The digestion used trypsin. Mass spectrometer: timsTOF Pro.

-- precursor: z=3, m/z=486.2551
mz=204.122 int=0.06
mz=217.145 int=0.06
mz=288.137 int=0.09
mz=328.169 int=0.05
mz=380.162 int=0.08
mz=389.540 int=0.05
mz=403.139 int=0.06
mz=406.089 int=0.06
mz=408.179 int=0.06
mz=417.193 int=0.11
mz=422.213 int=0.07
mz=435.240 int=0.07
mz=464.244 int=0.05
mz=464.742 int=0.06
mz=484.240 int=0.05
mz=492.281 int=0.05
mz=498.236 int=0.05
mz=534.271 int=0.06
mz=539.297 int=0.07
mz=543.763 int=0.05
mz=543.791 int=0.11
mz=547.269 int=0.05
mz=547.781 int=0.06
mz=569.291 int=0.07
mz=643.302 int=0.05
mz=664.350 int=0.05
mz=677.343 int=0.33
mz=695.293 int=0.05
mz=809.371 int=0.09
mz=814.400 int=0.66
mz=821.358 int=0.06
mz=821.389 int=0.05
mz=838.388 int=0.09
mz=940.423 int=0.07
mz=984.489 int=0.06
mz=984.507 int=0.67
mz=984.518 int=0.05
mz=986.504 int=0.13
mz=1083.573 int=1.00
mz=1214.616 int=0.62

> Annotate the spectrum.
288.137  internal MVG
403.139  internal NQC(+57.02)
417.193  internal QC(+57.02)K
422.213  internal GIHN
435.240  y3
464.244  y7^2+
464.742  y7^2+ 13C
484.240  y8-17^2+
664.350  y11^2+
677.343  y5
814.400  y6
984.507  y8
1083.573  y9
1214.616  y10

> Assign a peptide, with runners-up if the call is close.
EIMVGIHNQC(+57.02)KK
Certainty: high

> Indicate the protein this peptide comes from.
Glutamate dehydrogenase (SAMN05444388_109106, A0A1M5S3S6), residues 403 to 414.